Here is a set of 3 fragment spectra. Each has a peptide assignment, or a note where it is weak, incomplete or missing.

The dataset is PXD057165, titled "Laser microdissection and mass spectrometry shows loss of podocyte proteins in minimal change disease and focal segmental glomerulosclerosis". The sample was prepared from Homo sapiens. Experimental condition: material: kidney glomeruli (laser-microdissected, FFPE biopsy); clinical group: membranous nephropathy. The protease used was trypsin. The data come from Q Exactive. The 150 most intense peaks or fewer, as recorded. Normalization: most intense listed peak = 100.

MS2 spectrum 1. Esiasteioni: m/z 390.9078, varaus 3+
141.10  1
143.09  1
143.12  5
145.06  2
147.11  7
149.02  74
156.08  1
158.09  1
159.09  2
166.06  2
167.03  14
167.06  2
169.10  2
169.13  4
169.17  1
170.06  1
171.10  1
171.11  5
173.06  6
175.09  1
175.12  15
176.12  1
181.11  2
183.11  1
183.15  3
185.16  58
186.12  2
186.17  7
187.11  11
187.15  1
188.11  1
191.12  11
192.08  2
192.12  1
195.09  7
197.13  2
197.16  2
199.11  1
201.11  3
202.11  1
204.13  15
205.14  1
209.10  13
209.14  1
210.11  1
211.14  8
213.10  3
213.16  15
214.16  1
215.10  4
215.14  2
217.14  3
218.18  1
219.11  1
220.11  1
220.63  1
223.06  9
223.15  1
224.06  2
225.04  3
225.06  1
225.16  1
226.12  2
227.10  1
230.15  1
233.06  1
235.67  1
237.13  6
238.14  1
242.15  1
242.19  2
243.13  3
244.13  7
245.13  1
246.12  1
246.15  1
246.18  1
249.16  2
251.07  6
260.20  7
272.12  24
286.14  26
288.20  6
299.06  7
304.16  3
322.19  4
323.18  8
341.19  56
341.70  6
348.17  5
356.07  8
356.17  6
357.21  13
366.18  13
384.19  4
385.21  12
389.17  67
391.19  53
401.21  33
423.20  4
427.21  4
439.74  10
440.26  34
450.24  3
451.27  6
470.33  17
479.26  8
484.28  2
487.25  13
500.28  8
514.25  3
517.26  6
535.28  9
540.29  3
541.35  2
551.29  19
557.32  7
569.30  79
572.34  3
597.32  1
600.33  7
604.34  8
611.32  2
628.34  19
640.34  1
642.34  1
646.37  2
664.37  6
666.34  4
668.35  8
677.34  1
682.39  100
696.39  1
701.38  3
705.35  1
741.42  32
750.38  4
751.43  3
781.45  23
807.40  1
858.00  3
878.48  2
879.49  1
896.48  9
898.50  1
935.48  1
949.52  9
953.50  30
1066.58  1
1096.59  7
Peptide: SK(+14.02)EQLTPLIK, 0.30; else SKE(+14.02)QLTPLIK, 0.05
Matched peaks (best match):
470.33	y4
487.25	b4
600.33	b5
260.20	y2
147.11	y1
244.13	b4²⁺
701.38	b6
572.34	a5
242.19	y2-H2O
235.67	y4²⁺
230.15	b2
187.15	y3²⁺

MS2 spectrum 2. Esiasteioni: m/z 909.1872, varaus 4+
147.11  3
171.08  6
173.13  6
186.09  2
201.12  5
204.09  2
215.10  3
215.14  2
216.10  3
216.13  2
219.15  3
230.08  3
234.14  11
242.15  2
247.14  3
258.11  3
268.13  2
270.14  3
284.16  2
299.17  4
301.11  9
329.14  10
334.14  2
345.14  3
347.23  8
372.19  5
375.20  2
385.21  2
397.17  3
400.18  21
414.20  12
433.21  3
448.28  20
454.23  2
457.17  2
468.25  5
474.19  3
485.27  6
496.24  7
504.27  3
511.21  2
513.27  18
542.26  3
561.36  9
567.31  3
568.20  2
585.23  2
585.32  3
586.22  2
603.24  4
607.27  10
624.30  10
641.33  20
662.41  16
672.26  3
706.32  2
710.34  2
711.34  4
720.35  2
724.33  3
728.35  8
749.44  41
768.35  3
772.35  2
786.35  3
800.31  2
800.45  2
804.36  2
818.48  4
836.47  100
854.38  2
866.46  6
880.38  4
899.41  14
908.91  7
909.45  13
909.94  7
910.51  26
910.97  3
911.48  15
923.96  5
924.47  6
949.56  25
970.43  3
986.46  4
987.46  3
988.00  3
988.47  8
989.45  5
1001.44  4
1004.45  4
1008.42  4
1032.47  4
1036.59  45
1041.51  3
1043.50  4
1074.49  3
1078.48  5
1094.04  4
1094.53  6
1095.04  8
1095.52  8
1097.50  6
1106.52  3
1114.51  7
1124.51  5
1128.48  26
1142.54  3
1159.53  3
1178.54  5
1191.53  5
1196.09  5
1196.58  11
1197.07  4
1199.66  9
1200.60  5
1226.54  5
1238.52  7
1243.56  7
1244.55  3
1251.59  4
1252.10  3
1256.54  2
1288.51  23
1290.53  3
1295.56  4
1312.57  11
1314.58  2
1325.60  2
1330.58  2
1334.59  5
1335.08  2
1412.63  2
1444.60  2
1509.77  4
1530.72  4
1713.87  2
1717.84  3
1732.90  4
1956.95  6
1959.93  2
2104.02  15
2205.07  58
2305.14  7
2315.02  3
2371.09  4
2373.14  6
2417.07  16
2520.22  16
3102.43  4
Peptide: VDNALQSGNSQESVTEQDSK(+14.02)DSTYSLSSTLTLSK, 0.70; else VDNALQSGNSQESVTEQDSKD(+14.02)STYSLSSTLTLSK, 0.10
Matched peaks (best match):
836.47	y8
2205.07	y20
1036.59	y10
749.44	y7
949.56	y9
400.18	b4
448.28	y4
641.33	b6
513.27	b5
2520.22	y23
662.41	y6
2417.07	b23-H2O
2104.02	y19
899.41	b9
414.20	int DNAL
1312.57	b13-H2O
234.14	y2
1196.58	y22²⁺ iso1
329.14	b3
624.30	b6-NH3
561.36	y5
1199.66	y11
301.11	int DNA
1095.04	y20-NH3²⁺ iso1
347.23	y3
728.35	b7
1243.56	b12
1114.51	b11
496.24	b5-NH3
1956.95	y18-H2O
1097.50	b11-NH3
173.13	int VT-CO
866.46	y16²⁺
2373.14	y22-H2O
1094.53	y20-NH3²⁺
485.27	a5
924.47	y17²⁺ iso1
923.96	y17²⁺
1196.09	y22²⁺
372.19	a4
1226.54	b12-NH3
1334.59	b25-NH3²⁺
201.12	int VT
1530.72	b15
986.46	b10
711.34	b7-NH3
1094.04	y20-H2O²⁺
299.17	int NAL
987.46	b10 iso1
988.00	y18²⁺
768.35	b8-NH3
230.08	int DN
215.10	b2
258.11	int QE
147.11	y1
216.10	int QS
242.15	int LQ
1330.58	b13
1412.63	b14-NH3
216.13	y2-H2O
215.14	int TL
710.34	b7-H2O
1335.08	b25-NH3²⁺ iso1
186.09	int NA
1713.87	y16-H2O

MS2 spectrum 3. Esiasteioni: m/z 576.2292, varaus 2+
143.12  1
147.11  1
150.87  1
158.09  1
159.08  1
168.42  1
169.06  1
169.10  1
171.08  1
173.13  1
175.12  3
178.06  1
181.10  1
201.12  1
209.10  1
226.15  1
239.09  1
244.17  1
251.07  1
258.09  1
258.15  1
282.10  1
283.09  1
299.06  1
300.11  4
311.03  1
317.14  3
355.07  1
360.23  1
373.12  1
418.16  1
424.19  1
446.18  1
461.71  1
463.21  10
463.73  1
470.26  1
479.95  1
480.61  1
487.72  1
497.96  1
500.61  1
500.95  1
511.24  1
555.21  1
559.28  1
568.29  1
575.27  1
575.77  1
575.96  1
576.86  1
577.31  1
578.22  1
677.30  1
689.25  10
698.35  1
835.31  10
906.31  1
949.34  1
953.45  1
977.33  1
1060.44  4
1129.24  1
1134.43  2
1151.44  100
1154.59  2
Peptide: C(+57.02)RPC(+57.02)DC(+57.02)GAR, 0.80
Matched peaks:
1151.44	precursor
835.31	y7
689.25	b5
463.21	y4
300.11	b2-NH3
175.12	y1
317.14	b2
418.16	y7²⁺
977.33	b8
158.09	y1-NH3
906.31	b7
446.18	y4-NH3
949.34	a8
373.12	int PC(+57.02)D